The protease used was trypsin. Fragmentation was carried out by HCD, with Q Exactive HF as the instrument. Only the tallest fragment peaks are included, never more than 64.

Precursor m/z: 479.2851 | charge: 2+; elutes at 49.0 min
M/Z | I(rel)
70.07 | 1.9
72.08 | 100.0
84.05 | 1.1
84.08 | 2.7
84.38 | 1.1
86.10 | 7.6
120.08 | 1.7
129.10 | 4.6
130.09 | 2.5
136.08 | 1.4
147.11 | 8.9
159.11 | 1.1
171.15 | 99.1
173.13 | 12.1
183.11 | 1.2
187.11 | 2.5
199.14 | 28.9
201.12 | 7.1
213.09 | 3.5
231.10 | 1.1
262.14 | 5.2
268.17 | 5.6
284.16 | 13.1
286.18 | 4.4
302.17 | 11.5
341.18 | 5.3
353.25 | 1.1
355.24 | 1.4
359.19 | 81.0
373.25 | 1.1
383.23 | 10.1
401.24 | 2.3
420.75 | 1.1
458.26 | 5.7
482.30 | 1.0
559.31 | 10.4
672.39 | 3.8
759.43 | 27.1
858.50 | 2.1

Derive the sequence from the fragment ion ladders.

With m/z 479.2851 and charge 2+, the precursor has a neutral mass of 956.556 Da.

y series, reading in from the C-terminus, initial value water plus a proton (19.018):
y1 147.11: +128.09 = K
y2 262.14: +115.03 = D
y3 359.19: +97.05 = P
y4 458.26: +99.07 = V
y5 559.31: +101.05 = T
y6 672.39: +113.08 = L/I
y7 759.43: +87.04 = S
y8 858.50: +99.07 = V
From the end of the y ladder to the whole peptide (MH+): 99.06 = V

Stepping through the b ions from the N-terminus, beginning from a proton (1.007):
b2 199.14: +198.13 = tentatively V + V
b3 286.18: +87.04 = S

This spectrum was matched to VVSITVPDK, which has a computed mass of 956.554 Da. Caveat: nothing in these steps tells L from I.

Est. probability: 0.99
Fragment annotation: 70.07 imm P | 72.08 imm V | 84.08 imm K-17 | 86.10 imm L/I | 129.10 y1-18 | 130.09 y1-17 | 147.11 y1 | 159.11 int(VS-28) | 171.15 a2 | 173.13 int(SI-28) | 183.11 int(SI-18) | 187.11 int(VS) | 199.14 b2 | 201.12 int(SI) | 213.09 int(PD) | 262.14 y2 | 268.17 b3-18 | 284.16 int(SIT-18) | 286.18 b3 | 302.17 int(SIT) | 341.18 y3-18 | 359.19 y3 | 401.24 int(VSIT) | 420.75 y8-18(2+) | 458.26 y4 | 482.30 b5-18 | 559.31 y5 | 672.39 y6 | 759.43 y7 | 858.50 y8